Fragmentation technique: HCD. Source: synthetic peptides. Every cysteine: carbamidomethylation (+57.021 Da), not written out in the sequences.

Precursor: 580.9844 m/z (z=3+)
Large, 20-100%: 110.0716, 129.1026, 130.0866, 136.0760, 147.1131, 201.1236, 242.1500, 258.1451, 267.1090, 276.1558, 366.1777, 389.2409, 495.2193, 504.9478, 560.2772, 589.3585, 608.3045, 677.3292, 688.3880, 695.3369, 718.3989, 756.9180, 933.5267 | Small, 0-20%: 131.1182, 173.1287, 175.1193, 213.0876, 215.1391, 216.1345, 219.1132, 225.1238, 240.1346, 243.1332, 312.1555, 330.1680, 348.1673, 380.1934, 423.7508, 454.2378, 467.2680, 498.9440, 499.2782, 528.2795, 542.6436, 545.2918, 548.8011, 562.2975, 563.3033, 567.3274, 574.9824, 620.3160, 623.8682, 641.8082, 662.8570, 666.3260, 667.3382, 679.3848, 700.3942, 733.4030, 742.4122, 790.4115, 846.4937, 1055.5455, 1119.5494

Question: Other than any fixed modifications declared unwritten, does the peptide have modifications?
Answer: Negative.

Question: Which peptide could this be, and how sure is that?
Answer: DIHEISLSKESIIEK (confident, 99%)

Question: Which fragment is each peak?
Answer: y1 at 147.1131 | y2 at 276.1558 | y3 at 389.2409 | y5 at 589.3585 | y6 at 718.3989 | y7 at 846.4937 | y7^2+ at 423.7508 | y8 at 933.5267 | y8^2+ at 467.2680 | y10^2+ at 567.3274 | y11^2+ at 623.8682 | y12^2+ at 688.3880 | y13^2+ at 756.9180 | y13^3+ at 504.9478 | y14^3+ at 542.6436 | b3 at 366.1777 | b4 at 495.2193 | b5 at 608.3045 | b6 at 695.3369 | b11^2+ at 620.3160 | b13^2+ at 733.4030 | y1-H2O at 129.1026 | y1-NH3 at 130.0866 | y2-H2O at 258.1451 | y6-H2O at 700.3942 | y12-H2O^2+ at 679.3848 | b6-H2O at 677.3292 | b7-H2O at 790.4115 | a2 at 201.1236 | a6 at 667.3382 | p-H2O^3+ at 574.9824 | internal EI-CO at 215.1391 | internal SK at 216.1345 | internal EI-H2O at 225.1238 | internal EI at 243.1332 | internal HE at 267.1090 | internal EIS-H2O at 312.1555 | internal EIS at 330.1680 | internal IHE at 380.1934 | imm. H at 110.0716